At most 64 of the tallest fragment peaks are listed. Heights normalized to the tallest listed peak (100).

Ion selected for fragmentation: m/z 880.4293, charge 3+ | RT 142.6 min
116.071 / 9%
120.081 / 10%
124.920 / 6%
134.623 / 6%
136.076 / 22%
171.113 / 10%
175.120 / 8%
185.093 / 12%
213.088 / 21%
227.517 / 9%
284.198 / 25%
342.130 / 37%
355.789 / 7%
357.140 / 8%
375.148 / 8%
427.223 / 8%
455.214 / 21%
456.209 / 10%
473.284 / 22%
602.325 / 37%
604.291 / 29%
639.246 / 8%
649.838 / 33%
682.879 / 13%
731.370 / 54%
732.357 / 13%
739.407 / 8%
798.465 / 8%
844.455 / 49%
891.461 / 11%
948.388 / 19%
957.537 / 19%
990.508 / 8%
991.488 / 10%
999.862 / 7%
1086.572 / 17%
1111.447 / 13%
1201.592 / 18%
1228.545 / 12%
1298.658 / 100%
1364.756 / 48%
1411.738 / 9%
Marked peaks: imm(F) at 120.081, imm(Y) at 136.076, y1 at 175.120, internal PD-CO at 185.093, internal PD at 213.088, internal PDE at 342.130, b4-H2O at 357.140, b4 at 375.148, internal IPDE at 455.214, b5-H2O at 456.209, y4 at 473.284, y5 at 602.325, y11++ at 649.838, y6 at 731.370, y7 at 844.455, b9-H2O at 948.388, y8 at 957.537, y9 at 1086.572, b10-H2O at 1111.447, y10 at 1201.592, b11 at 1228.545, y11 at 1298.658, y12 at 1411.738
Proposed sequence: SGETVEFESYVIPDELLEEGQLR
Probability correct: 99%
Elemental formula: C116H179N27O43 | Calculated monoisotopic mass: 2638.2650 Da | Error: +0.4 ppm | Backbone bonds with an ion: 11 of 22 | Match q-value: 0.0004 | Protein match: Cytochrome c oxidase subunit 2 (COX2, P00410) | Taxon: Saccharomyces cerevisiae | Order not shown by the fragments: S1-T4, V5-V11, G20-L22

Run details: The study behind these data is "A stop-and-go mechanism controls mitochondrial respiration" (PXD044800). The material is from Saccharomyces cerevisiae. Recorded for this sample: material: mitochondria. The peptides come from proteins digested with trypsin. Recorded on Orbitrap Exploris 480.